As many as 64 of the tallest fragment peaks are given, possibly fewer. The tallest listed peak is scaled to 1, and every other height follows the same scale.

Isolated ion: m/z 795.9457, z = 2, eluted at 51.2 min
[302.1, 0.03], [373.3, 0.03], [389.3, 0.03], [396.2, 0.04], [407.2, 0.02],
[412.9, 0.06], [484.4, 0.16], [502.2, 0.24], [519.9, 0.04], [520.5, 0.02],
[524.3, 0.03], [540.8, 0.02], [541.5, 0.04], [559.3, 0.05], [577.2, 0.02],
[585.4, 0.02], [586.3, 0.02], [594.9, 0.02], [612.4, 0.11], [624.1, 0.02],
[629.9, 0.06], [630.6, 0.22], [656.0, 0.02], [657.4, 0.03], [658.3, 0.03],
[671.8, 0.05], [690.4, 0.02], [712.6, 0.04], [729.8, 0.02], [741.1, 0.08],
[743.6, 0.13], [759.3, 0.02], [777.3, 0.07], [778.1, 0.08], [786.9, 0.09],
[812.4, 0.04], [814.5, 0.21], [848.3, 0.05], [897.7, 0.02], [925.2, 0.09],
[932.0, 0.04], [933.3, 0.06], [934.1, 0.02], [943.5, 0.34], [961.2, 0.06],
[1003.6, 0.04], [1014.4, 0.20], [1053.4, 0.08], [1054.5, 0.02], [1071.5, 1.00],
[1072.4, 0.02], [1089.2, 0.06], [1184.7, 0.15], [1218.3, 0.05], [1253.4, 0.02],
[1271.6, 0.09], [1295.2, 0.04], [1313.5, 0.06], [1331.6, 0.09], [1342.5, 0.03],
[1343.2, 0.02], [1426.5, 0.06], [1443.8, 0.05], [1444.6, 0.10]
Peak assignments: 373.3 [y3] | 630.6 [y5] | 743.6 [y6] | 814.5 [y7] | 943.5 [y8] | 1014.4 [y9] | 1071.5 [y10] | 1184.7 [y11] | 1271.6 [y12] | 1342.5 [y13] | 671.8 [y13++] | 1443.8 [y14] | 407.2 [b4] | 577.2 [b6] | 777.3 [b8] | 848.3 [b9] | 1218.3 [b12] | 1331.6 [b13] | 1444.6 [b14] | 484.4 [y4-H2O] | 612.4 [y5-H2O] | 1053.4 [y10-H2O] | 302.1 [b3-H2O] | 559.3 [b6-H2O] | 759.3 [b8-H2O] | 1313.5 [b13-H2O] | 502.2 [y4 or b5-H2O] | 786.9 [precursor-H2O++]
Peptide candidates:
* FTASIGAEAIQELLK 99%
Modifications: none; Elemental formula: C72H119N17O23; Precursor mass error: +6.5 ppm; Matched intensity: 74%; Bond coverage: 13 of 14; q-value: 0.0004; Protein: DNA-directed RNA polymerase subunit beta' (rpoC, A0A5D0WIR9); Species: Acetobacterium wieringae; Stretches of unproven order: Q11-E12

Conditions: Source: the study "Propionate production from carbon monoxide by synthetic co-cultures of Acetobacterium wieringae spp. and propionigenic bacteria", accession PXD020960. The study's record names Acetobacterium wieringae and Anaerotignum neopropionicum DSM 3847. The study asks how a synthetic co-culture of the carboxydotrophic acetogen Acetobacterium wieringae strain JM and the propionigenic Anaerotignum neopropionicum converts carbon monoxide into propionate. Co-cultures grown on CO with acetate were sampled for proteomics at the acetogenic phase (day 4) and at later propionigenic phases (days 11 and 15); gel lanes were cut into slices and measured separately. Conditions of this sample: strain: Acetobacterium wieringae strain JM + Anaerotignum neopropionicum DSM 3847; material: cell pellet; treatment: carbon monoxide with 20 mM acetate; medium: basal medium with 1 mM formate, 0.1 g/L yeast extract, 20 mM acetate, CO/N2/CO2 (50:30:20) headspace; time: day 15; extract: SDS lysate, in-gel trypsin digest; fraction: gel slice 1. Proteins were subjected to digestion with trypsin. Note that the data were acquired on LTQ Orbitrap with CID fragmentation. Fragment tolerance: 0.5 m/z.